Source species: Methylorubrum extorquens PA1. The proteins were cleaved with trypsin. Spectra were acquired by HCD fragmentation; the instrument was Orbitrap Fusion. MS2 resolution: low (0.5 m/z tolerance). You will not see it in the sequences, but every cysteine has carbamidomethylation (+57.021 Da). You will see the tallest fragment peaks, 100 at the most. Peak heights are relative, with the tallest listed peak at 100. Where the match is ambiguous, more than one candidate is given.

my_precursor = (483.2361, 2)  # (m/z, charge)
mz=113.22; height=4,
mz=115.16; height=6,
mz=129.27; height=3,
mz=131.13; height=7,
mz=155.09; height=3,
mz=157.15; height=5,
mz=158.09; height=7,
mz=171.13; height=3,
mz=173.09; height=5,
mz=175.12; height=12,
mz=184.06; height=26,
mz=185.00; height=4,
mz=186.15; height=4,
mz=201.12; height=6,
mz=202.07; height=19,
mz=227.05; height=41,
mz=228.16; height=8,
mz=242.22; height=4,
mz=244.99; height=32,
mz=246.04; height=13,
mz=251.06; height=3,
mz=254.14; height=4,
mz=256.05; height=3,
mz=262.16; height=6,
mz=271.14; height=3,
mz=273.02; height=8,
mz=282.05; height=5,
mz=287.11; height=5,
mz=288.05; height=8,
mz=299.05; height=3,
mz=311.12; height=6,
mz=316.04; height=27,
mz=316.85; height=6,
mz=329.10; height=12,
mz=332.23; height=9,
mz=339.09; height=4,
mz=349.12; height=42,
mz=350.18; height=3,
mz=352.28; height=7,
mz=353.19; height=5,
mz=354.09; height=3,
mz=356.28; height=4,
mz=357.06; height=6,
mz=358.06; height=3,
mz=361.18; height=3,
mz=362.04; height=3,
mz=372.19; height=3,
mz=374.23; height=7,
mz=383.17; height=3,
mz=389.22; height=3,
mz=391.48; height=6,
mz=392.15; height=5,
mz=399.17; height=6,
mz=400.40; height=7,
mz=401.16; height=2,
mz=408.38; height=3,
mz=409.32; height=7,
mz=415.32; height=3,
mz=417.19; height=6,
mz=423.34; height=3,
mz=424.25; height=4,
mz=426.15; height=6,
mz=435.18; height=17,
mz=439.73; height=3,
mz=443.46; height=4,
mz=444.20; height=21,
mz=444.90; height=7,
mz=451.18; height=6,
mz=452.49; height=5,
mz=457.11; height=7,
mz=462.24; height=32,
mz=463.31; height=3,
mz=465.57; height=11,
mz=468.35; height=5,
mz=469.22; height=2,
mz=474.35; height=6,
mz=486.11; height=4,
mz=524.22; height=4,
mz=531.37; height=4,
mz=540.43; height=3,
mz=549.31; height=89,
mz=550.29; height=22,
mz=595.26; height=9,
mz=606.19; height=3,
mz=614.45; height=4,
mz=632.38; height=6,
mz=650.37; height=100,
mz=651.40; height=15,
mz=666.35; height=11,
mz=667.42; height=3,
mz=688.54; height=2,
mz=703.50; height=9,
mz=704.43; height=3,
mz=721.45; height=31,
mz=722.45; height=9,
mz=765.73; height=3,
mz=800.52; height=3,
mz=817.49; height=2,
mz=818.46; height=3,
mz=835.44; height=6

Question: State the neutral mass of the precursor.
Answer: 964.458 Da; that is (m/z − 1.00728) times 2.

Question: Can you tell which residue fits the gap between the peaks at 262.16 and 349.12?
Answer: The separation is 86.96, consistent with serine (S) at residue mass 87.03.

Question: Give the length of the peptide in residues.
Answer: Length: 9 residues.

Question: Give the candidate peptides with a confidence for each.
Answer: [Carbamyl]-SNATSISSR
Conf.: 90%

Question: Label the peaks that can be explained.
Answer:
mz,ion
131.13,b1
158.09,y1-NH3
175.12,y1
227.05,b2-H2O
244.99,b2
262.16,y2
288.05,a3
299.05,b3-NH3
316.04,b3
332.23,y3-NH3
349.12,y3
350.18,y3 M+1
399.17,b4-H2O
417.19,b4
444.20,y4-H2O
462.24,y4
463.31,y4 M+1
549.31,y5
550.29,y5 M+1
650.37,y6
651.40,y6 M+1
721.45,y7
722.45,y7 M+1
835.44,y8

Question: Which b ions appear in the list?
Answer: b1, b2, b3 and b4.

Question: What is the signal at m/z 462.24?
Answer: m/z 462.24 is y4: the last 4 residues (ISSR), charge 1+.

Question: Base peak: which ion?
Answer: m/z 650.37 is y6: the last 6 residues (TSISSR), charge 1+.

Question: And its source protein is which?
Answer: Granule-associated 20 kDa protein (gap20, Q8GPL9), residues 51 to 59; the same sequence is also encoded elsewhere (other genes: 1).